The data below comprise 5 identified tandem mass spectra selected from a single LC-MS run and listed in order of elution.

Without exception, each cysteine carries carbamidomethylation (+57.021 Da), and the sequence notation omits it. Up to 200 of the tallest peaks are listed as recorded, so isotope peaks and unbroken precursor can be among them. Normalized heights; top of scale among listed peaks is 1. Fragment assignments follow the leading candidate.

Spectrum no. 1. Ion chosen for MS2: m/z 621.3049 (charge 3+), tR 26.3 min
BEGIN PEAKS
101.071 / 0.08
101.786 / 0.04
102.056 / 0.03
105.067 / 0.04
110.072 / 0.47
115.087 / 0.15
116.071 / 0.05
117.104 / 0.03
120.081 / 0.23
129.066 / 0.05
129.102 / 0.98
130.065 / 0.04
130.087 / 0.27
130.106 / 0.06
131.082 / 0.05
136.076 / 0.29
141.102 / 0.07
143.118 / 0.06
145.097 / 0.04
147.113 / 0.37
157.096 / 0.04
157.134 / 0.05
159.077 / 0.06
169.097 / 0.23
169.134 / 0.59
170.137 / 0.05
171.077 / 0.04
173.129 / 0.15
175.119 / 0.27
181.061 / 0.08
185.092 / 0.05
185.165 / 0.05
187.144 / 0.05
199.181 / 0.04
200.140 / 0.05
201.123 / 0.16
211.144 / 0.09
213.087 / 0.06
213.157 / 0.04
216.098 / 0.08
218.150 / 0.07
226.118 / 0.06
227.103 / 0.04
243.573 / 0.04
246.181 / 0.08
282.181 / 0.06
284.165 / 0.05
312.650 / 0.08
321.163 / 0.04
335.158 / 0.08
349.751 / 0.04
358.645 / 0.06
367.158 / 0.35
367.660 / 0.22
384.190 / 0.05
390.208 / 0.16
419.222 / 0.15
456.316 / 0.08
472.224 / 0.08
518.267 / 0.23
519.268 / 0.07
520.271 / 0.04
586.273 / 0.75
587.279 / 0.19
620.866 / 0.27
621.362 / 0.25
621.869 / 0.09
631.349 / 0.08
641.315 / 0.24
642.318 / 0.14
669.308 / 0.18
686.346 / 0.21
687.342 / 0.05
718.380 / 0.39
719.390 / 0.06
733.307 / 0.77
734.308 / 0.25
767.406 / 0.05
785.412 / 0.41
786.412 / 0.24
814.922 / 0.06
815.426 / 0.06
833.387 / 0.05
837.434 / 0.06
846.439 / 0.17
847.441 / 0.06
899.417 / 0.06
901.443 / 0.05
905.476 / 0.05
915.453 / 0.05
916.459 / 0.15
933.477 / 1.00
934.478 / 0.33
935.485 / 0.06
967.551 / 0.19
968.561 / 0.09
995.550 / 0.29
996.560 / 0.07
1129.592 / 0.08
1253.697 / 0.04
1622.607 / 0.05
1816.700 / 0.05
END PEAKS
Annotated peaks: y(8) (933.48), b(5) (733.31), b(4) (586.27), y(6) (718.38), b(5)++ (367.16), y(8) iso1 (934.48), y(1) (175.12), b(5) iso1 (734.31), y(4) (518.27), b(5)++ iso1 (367.66), b(4) iso1 (587.28), b(5)-CH4SO (669.31), y(7) (846.44), y(3) (390.21), y(8)-NH3 (916.46), immonium Q (101.07), y(5) (631.35), b(3) (472.22), y(10) (1129.59), y(4) iso1 (519.27), y(8) iso2 (935.49), y(7) iso1 (847.44), b(5)-NH3++ (358.65), y(8)-H2O (915.45), y(4) iso2 (520.27), immonium E (102.06)
Proposed peptide: RWENM(ox)PVSQSLQTNR, very strong, 99%

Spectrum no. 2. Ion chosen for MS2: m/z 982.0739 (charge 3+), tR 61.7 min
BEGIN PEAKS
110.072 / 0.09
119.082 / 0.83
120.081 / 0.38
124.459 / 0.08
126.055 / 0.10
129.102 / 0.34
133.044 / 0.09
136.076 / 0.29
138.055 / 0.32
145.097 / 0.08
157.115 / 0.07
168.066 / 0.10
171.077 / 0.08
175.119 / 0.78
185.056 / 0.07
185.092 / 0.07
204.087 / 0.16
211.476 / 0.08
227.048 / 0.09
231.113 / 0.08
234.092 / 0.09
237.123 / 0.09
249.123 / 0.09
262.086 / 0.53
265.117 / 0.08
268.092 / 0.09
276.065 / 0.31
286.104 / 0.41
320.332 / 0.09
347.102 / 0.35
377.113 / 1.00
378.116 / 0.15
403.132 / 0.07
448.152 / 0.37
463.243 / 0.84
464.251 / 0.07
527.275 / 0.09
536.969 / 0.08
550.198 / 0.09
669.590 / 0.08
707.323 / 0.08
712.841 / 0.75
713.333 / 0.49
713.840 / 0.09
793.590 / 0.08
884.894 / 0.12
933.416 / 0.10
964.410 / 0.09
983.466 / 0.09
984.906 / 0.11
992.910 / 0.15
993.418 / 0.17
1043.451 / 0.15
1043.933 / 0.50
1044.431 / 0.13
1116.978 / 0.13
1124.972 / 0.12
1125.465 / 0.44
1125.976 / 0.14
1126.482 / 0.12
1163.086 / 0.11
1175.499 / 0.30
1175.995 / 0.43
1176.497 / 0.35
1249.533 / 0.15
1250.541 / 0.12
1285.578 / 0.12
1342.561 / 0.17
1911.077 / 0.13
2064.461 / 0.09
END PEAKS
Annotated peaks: b(3) (377.11), y(3) (463.24), y(1) (175.12), y(11)++ (712.84), b(2) (262.09), y(20)++ iso1 (1176.00), immonium F (120.08), b(4) (448.15), int. CDA (347.10), y(20)++ iso2 (1176.50), int. CD (276.07), y(20)++ (1175.50), immonium Y (136.08), y(17)++ iso1 (993.42), y(17)++ (992.91), b(3) iso1 (378.12), y(18)++ (1043.45), y(19)++ (1124.97), y(7)-NH3 (933.42), a(2) (234.09), int. FT (249.12), int. TY-CO (237.12), immonium C(cam) (133.04), y(16)++ (964.41), int. TY (265.12), y(5) (707.32), int. FT-H2O (231.11), y(3) iso1 (464.25)
Proposed peptide: TCDAFTYTGCGGNDNNFVSREDCKR, very strong, 99%

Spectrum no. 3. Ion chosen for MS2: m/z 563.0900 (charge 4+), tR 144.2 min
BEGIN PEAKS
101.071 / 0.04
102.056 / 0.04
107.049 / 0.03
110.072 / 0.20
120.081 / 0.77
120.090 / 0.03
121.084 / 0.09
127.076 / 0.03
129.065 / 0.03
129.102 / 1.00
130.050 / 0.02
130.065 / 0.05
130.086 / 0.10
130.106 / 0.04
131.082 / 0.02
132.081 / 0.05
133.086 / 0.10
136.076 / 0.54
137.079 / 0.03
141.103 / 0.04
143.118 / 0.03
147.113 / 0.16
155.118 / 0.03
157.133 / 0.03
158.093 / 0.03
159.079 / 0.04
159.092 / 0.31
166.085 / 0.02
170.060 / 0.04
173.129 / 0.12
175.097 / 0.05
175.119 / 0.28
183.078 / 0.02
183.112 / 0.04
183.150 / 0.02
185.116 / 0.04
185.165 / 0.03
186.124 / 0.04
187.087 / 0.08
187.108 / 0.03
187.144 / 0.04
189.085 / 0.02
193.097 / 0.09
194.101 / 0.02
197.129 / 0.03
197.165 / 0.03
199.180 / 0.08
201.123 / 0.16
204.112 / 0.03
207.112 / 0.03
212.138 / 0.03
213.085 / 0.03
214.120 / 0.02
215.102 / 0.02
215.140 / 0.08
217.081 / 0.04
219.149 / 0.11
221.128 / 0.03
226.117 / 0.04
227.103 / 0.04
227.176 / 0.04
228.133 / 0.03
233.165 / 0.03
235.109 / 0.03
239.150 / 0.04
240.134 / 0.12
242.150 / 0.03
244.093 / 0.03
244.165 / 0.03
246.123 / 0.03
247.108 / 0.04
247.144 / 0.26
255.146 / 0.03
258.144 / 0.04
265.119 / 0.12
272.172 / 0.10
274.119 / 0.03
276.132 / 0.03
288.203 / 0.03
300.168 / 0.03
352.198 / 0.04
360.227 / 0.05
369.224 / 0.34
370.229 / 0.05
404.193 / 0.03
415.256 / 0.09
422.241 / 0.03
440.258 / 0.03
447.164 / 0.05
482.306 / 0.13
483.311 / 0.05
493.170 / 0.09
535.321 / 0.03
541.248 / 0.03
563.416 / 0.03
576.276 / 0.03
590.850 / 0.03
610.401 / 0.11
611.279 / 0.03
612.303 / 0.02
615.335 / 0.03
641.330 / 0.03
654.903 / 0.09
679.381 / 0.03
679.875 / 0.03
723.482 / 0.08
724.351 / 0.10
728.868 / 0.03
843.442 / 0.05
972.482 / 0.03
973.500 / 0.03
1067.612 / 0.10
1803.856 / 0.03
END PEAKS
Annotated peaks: b(2)-H2O++ (120.08), y(3) (369.22), y(1) (175.12), y(4) (482.31), b(2)-NH3 (240.13), y(5) (610.40), y(9) (1067.61), y(2) (272.17), y(11)++ (654.90), y(6) (723.48), y(3) iso1 (370.23), y(4) iso1 (483.31), b(2)-H2O (239.15), a(1) (101.07), immonium E (102.06), y(3)-NH3 (352.20), y(3)++ (185.12), y(2)-NH3 (255.15), y(10)++ (590.85), y(1)-NH3 (158.09)
Proposed peptide: QKLQTVLEKINETLKLPPR isolated at M+1, strong, 85%

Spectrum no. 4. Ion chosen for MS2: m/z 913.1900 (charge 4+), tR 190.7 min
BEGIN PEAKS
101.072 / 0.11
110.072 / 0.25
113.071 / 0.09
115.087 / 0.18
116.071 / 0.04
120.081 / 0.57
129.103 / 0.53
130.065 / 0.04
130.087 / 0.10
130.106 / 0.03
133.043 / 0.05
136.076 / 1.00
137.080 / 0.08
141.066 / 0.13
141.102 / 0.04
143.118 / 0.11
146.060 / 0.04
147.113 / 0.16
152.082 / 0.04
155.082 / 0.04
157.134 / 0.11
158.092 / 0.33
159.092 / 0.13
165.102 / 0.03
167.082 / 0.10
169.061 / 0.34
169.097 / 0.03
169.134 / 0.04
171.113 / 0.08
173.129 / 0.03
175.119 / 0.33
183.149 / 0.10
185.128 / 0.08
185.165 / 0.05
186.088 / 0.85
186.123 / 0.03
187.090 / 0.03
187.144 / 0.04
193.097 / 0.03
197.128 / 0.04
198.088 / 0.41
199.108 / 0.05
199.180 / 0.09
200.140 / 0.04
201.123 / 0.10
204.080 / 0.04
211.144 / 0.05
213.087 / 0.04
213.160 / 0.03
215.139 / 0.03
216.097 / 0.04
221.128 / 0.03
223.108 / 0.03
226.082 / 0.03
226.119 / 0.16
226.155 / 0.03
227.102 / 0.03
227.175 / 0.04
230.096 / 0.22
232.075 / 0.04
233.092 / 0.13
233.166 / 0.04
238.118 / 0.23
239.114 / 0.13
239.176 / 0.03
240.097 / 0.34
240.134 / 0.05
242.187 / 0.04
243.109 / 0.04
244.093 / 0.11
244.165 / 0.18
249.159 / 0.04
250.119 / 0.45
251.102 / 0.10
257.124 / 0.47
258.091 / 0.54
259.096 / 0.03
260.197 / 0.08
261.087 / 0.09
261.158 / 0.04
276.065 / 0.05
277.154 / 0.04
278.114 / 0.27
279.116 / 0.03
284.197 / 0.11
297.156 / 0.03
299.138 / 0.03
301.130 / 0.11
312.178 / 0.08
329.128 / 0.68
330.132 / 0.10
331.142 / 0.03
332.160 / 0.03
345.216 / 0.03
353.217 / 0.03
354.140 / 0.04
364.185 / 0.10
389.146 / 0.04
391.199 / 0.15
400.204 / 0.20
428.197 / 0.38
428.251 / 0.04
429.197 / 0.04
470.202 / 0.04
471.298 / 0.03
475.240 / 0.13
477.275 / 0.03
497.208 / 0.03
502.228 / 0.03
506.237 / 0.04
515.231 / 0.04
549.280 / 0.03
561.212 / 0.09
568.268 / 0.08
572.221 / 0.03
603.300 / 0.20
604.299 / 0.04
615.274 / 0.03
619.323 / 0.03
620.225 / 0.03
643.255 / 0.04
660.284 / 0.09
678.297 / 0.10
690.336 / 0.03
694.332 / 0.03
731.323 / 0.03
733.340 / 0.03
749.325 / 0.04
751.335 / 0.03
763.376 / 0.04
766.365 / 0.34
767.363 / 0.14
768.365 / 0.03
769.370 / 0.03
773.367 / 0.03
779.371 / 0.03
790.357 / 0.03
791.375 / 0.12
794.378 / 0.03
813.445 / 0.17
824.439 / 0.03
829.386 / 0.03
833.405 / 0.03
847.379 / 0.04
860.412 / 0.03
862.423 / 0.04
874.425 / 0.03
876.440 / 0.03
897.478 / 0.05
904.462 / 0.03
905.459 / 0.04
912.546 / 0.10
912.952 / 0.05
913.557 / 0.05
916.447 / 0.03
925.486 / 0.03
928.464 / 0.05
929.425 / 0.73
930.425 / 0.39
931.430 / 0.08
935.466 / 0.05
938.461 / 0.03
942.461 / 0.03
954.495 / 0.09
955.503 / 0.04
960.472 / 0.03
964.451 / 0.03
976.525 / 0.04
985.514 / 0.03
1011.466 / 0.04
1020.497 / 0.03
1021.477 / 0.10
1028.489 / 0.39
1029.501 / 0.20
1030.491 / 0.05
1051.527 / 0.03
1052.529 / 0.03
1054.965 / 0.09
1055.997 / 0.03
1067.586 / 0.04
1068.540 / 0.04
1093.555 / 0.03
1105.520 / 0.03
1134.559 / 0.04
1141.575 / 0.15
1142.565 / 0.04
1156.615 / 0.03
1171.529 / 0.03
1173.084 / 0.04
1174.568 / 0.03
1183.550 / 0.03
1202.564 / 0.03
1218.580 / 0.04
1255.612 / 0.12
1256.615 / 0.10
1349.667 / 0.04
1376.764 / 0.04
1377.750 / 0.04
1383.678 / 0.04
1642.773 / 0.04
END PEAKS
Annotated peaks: immonium Y (136.08), b(2) (186.09), y(6) (929.43), int. APC (329.13), immonium F (120.08), int. PC (258.09), b(3) (257.12), y(7) (1028.49), y(6) iso1 (930.43), int. PCAV (428.20), b(2)-NH3 (169.06), y(5) (766.37), b(3)-NH3 (240.10), a(2) (158.09), y(1) (175.12), immonium H (110.07), int. PC-CO (230.10), y(4) (603.30), y(7) iso1 (1029.50), y(8) (1141.58), y(5) iso1 (767.36), y(3) (475.24), int. SY-H2O (233.09), b(3)-H2O (239.11), y(9) (1255.61), immonium Q (101.07), int. AV-CO (143.12), int. DQ (244.09), int. YH (301.13), y(9) iso1 (1256.62), int. SY (251.10), int. SYL (364.19), int. APC iso1 (330.13), int. LL-CO (199.18), y(6) iso2 (931.43), int. AV (171.11), y(2) (312.18), immonium Y iso1 (137.08), immonium C(cam) (133.04), int. LV-CO (185.17), int. AAP (240.13), y(14)++ (935.47), int. PCAVS (515.23), int. DQ-CO (216.10), int. CA (232.08), int. LL (227.18), y(4) iso1 (604.30), int. YL-CO (249.16), y(12) (1642.77), y(10) (1383.68), int. AP-CO (141.10), int. LF-CO (233.17), y(7)-NH3++ (506.24), b(11)-H2O (1142.57), int. YL (277.15), y(7)-NH3 (1011.47), int. PCAV iso1 (429.20), int. LF (261.16), int. CA-CO (204.08), y(21)-NH3++ (1349.67), int. QN (243.11), int. LV (213.16), int. CAV (331.14), int. AP (169.10), y(5) iso2 (768.37), int. SY-CO (223.11), y(17)-NH3++ (1105.52), int. PC iso1 (259.10), y(5) iso3 (769.37), b(2) iso1 (187.09)
Proposed peptide: NAAPCAVSYLLFDQNDKVMQQNLVYYQYHR isolated at M+1, strong, 85%

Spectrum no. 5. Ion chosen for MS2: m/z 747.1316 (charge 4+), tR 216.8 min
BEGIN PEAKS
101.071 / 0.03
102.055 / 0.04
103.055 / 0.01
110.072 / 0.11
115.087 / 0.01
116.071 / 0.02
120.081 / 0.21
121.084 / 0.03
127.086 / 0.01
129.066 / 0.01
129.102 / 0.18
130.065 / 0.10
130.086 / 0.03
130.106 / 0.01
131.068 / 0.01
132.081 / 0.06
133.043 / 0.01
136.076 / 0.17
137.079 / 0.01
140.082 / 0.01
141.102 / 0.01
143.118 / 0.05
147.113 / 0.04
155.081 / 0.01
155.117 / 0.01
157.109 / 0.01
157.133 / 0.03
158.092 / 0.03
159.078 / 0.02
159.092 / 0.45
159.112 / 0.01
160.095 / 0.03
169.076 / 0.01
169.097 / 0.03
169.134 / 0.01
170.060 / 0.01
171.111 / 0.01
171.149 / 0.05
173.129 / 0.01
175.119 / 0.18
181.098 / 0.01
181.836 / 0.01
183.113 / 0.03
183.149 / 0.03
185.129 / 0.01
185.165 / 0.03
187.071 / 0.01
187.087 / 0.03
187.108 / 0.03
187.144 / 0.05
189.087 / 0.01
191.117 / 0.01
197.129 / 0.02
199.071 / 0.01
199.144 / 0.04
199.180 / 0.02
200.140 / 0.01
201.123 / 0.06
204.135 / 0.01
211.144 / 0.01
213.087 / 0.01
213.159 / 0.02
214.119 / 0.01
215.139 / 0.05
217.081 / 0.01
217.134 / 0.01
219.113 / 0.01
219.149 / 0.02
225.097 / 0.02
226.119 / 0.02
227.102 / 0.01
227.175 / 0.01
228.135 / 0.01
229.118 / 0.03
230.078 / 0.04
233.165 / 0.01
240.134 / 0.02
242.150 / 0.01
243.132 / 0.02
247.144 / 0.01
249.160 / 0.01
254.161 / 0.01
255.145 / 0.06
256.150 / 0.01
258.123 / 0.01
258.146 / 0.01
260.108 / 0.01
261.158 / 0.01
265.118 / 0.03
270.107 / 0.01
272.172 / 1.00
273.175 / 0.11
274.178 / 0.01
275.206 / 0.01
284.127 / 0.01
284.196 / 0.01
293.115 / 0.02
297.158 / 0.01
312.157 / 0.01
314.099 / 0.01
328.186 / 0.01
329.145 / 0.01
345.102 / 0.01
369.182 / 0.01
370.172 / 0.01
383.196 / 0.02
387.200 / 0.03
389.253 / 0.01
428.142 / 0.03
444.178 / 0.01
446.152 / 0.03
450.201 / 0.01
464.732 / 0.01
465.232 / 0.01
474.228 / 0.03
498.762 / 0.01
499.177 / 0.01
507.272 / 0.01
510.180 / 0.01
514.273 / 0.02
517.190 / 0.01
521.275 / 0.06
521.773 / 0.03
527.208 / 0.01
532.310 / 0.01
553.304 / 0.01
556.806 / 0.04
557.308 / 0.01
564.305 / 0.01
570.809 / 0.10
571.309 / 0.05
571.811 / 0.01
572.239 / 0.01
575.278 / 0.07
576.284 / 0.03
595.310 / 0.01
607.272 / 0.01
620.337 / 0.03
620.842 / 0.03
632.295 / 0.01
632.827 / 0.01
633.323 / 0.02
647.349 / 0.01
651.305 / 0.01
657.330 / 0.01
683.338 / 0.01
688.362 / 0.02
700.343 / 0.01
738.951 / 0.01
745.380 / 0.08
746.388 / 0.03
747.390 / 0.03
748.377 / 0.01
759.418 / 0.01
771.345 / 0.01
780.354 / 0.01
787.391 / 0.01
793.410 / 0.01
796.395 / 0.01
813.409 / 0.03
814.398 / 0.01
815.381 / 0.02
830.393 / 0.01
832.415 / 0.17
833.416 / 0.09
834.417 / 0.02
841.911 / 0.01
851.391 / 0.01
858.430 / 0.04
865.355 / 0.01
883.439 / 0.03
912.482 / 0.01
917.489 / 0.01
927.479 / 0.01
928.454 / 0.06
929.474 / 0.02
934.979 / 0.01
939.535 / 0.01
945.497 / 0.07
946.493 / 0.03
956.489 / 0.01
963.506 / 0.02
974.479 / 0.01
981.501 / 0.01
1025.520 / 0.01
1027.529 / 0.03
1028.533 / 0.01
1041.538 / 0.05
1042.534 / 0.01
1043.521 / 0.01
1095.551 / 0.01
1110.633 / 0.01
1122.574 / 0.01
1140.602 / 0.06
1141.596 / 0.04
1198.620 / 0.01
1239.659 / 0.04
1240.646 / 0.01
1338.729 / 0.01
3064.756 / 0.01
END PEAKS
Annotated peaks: y(2) (272.17), immonium W (159.09), immonium F (120.08), y(1) (175.12), y(8) (832.42), y(2) iso1 (273.18), immonium H (110.07), b(10)++ (570.81), y(8) iso1 (833.42), y(7) (745.38), y(5) (575.28), y(9) (945.50), b(9)++ (521.28), a(2) (201.12), b(10) (1140.60), b(8) (928.45), y(2)-NH3 (255.15), int. LT-CO (187.14), b(9) (1041.54), int. VV-CO (171.15), b(10)++ iso1 (571.31), int. LT (215.14), b(11) (1239.66), immonium E (102.06), int. ND (230.08), int. VV (199.14), b(10) iso1 (1141.60), y(1)-NH3 (158.09), b(16)-H2O++ (883.44), b(11)++ iso1 (620.84), y(7) iso1 (746.39), immonium W iso1 (160.10), y(9) iso1 (946.49), b(9)++ iso1 (521.77), y(7) iso2 (747.39), b(2) (229.12), b(11)++ (620.34), y(5) iso1 (576.28), y(3) (387.20), int. AL-CO (157.13), int. LV-CO (185.17), y(4) (474.23), immonium F iso1 (121.08), int. NDDT (446.15), y(8)-NH3 (815.38), int. LV (213.16), int. LSG-H2O (240.13), y(6) (688.36), y(8) iso2 (834.42), int. LT-H2O (197.13), int. SH (225.10), int. VND (329.15), y(9)-H2O (927.48), int. DT-H2O (199.07), b(8)++ (464.73), int. AL (185.13), int. NDD (345.10), int. VN (214.12), y(2)-H2O (254.16), b(9) iso1 (1042.53), b(15)++ (841.91), b(10)++ iso2 (571.81), int. ALV (284.20), y(3)-NH3 (370.17), b(12) (1338.73), int. LSG (258.15), int. TS (189.09), b(8)++ iso1 (465.23), int. FA (219.11), int. FA-CO (191.12), y(1)-H2O (157.11), y(2) iso2 (274.18), y(8)-H2O (814.40), int. DP (213.09), int. DT (217.08), int. AW (258.12), y(3)-H2O (369.18), y(2)-NH3 iso1 (256.15)
Proposed peptide: IDKSHEFALVVVNDDTAWLSGLTSDPR, very strong, 99%

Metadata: Sample: Homo sapiens. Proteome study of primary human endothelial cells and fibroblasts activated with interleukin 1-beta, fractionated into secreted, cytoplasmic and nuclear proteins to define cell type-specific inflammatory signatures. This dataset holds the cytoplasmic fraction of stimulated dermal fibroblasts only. Sample details: material: primary fibroblasts; treatment: interleukin 1-beta; extract: cytoplasmic fraction; method: Q Exactive, data-dependent, label-free. The digesting enzyme was trypsin. Peptides were fragmented with HCD.